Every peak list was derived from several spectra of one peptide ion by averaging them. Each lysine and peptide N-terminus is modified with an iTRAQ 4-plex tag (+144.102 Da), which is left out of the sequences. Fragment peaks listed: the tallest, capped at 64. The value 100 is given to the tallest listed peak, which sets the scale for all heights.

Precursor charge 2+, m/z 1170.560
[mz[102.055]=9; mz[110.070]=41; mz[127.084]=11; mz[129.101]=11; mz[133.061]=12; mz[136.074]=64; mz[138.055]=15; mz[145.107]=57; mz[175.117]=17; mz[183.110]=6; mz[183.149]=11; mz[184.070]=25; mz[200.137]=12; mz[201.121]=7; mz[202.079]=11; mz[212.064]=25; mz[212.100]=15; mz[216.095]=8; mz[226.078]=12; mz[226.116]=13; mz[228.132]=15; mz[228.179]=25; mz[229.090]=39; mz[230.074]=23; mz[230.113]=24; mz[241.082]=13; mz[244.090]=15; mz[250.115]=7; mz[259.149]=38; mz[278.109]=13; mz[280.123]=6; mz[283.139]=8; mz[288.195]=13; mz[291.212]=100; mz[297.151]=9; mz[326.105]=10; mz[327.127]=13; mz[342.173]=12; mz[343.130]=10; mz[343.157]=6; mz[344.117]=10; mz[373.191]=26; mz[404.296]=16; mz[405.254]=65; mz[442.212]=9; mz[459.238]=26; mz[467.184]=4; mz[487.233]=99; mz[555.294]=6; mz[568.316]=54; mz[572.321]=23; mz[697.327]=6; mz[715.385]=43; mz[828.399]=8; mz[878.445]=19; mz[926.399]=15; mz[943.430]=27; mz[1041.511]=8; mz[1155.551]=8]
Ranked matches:
1. NNNINNDLENYYFYNK (99%)
Elemental formula: C99[13C]6H150N26[15N]2O33 | Theoretical neutral mass: 2339.1062 Da | Share of listed intensity explained: 69% | Order not fixed by the main ion series: I4-N6, L8-E9
Interpreted peaks: y1 (291.212), b3 (487.233), y2 (405.254), imm. Y (136.074), whole tag (145.107), y3 (568.316), y4 (715.385), internal-NN (229.090), b1 (259.149), b7 (943.430), a3 (459.238), b2 (373.191), internal-ND (230.074), y5 (878.445), internal-EN (244.090), internal-NI (228.132), b7-NH3 (926.399), internal-NY (278.109), internal-YY (327.127), internal-NI-CO (200.137), internal-NNI (342.173), internal-EN-H2O (226.078), internal-ND-CO (202.079), internal-NND (344.117), imm. E (102.055), internal-EN-CO (216.095), y6 (1041.511), b6 (828.399), y7 (1155.551), internal-NY-CO (250.115), internal-NDL (343.157), b5-NH3 (697.327)

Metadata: In terms of species, the sample is from Plasmodium falciparum. The spectra were recorded with HCD fragmentation.